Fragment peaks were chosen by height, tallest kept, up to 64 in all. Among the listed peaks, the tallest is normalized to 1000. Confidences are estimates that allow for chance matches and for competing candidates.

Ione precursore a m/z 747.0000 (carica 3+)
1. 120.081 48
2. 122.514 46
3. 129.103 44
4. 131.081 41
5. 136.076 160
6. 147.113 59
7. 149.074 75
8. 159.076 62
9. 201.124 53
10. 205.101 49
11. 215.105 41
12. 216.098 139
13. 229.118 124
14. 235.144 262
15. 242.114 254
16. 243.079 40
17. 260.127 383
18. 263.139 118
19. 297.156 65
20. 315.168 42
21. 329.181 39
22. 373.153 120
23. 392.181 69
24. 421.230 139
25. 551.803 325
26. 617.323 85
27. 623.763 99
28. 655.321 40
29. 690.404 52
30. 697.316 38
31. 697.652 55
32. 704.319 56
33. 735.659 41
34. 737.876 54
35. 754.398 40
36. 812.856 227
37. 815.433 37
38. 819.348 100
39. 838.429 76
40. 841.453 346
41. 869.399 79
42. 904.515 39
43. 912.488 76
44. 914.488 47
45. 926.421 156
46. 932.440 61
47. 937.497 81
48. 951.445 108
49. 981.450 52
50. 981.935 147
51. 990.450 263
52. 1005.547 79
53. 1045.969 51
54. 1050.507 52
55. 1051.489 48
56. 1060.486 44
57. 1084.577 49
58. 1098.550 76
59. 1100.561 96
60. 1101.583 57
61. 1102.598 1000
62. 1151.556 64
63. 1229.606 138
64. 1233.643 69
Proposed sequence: MQQNIGDLEQQLDEEEAAR and a sodium ion in place of a proton (+21.982 Da), position not fixed by the fragments
Certainty: 40%
Precursor neutral mass: 2237.978 Da
Fragment matches: 704.319 is y6 | 819.348 is y7 | 932.440 is y8 | 1060.486 is y9 | 812.856 is y14^2 | 869.399 is y15^2 | 926.421 is y16^2 | 990.450 is y17^2 | 981.450 is y17-H2O^2 | 981.935 is y17-NH3^2 | 1045.969 is y18-NH3^2 | 243.079 is b2-NH3

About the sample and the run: Derived from Scophthalmus maximus. The sample: material: liver lipid droplets; time: 48 hours post-injection; treatment: PBS injection (control). Proteolytic enzyme: trypsin. The instrument was Q Exactive HF, and the fragmentation method was HCD.